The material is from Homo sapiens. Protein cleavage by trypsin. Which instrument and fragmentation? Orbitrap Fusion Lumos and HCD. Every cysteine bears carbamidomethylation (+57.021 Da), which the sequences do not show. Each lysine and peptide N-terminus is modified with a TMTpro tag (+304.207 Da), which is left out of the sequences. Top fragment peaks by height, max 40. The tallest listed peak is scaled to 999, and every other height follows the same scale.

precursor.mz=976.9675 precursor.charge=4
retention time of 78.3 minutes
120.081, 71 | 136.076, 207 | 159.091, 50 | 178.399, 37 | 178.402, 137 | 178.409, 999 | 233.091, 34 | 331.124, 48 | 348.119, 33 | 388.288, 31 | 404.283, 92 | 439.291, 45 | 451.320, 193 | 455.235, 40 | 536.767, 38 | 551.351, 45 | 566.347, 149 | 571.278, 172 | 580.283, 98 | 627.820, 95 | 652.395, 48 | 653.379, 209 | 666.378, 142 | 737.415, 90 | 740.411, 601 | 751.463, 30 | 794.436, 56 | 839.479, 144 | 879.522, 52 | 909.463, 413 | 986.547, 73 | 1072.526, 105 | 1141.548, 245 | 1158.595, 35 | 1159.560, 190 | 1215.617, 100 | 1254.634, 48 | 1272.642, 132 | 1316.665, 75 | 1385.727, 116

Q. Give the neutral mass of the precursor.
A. Result 3903.841 Da; calc: (m/z − 1.00728) × 4.

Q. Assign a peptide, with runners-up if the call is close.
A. VFDAGDYSLLCSGPSENGQTWTGGDFVSSDK [0.99]

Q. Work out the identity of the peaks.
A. 740.41 y4; 909.46 b6; 1141.55 b8-H2O; 653.38 y3; 136.08 Imm-Y; 451.32 y1; 1159.56 b8; 566.35 y2; 839.48 y5; 666.38 b3; 1272.64 b9; 1385.73 b10; 1072.53 b7; 1215.62 y9; 404.28 b1; 737.42 b4; 1316.67 y10; 986.55 y6; 120.08 Imm-F; 794.44 b5; 159.09 Imm-W; 1254.63 b9-H2O; 331.12 int SEN; 551.35 b2; 1158.60 y8

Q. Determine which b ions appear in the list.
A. b1, b2, b3, b4, b5, b6, b7, b8, b9 and b10.

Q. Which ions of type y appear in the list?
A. y1, y2, y3, y4, y5, y6, y8, y9 and y10.

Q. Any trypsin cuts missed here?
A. Missed cleavages: none.